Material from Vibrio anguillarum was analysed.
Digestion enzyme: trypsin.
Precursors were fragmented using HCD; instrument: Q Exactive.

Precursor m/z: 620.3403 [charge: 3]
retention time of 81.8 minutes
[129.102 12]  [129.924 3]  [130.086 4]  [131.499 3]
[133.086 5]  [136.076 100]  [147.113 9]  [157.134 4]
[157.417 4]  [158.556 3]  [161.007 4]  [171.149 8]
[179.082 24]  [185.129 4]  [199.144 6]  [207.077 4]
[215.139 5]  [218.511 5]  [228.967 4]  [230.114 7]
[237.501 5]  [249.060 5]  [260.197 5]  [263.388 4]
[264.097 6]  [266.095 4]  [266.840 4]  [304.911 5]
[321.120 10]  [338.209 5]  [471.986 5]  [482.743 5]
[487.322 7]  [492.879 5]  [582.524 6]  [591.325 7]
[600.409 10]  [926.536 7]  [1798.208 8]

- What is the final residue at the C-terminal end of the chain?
  K, lysine.

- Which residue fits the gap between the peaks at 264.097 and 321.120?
  Between the peaks lies a gap of 57.023, matching glycine (G), for which the residue mass is 57.021.

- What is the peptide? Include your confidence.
  (+43.01)-YGGLSDLALYYIGGIIK, 0.85 or other, 0.15

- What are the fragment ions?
  129.10: y1-H2O, 130.09: y1-NH3, 136.08: Imm-Y, 147.11: y1, 157.13: internal-LA-CO, 179.08: a1, 185.13: internal-LA, 207.08: b1, 260.20: y2, 264.10: b2, 321.12: b3, 487.32: y5, 600.41: y6, 926.54: y8

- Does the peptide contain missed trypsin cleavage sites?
  No site was missed.

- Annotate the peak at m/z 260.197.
  The signal at m/z 260.197 is annotated y2: the last 2 residues (IK), charge 1+.

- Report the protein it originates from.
  Glutamine synthetase (EAY07_11775, A0AAW4AY73), residues 288 to 304 (not unique: other genes encoding it, 1).

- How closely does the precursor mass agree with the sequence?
  Calc. m/z 620.3365, error +6.1 ppm.